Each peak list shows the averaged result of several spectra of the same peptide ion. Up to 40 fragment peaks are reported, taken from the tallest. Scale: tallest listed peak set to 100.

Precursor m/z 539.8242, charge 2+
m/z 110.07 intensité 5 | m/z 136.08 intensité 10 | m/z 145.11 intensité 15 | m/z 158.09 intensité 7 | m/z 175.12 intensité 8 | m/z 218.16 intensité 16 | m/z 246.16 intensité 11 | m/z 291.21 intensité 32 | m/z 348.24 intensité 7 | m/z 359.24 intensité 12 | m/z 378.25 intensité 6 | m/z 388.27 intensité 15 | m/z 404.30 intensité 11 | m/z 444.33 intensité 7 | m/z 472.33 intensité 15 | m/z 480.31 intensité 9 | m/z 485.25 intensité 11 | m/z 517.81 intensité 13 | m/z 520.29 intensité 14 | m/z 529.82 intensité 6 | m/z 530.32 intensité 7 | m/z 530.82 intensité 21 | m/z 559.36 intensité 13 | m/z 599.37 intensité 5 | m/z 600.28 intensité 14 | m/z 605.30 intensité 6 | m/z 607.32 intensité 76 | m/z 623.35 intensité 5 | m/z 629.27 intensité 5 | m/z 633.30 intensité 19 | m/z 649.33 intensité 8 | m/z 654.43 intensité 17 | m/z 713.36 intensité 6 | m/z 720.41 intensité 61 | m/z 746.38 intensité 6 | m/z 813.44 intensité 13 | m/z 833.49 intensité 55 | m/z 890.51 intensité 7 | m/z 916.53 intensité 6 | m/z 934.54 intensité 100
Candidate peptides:
  [+144.1021]-TILSLMTR, high, 99%
Chemical formula: C44[13C]3H87N12[15N]O13S
Monoisotopic mass: 1077.6338 Da
Cleavages seen: 5 of 7
Order not fixed by the main ion series: L5-T7
Fragment ions: 607.32 (y5) | 720.41 (y6) | 833.49 (y7) | 530.82 (precursor-H2O++) | 654.43 (b5-H2O) | 218.16 (a1) | 145.11 (tag ion) | 472.33 (b3) | 520.29 (y4) | 559.36 (b4) | 359.24 (b2) | 246.16 (b1) | 175.12 (y1) | 158.09 (y1-NH3) | 444.33 (a3)

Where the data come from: Sample organism: Plasmodium falciparum. Note that fragmentation was by HCD.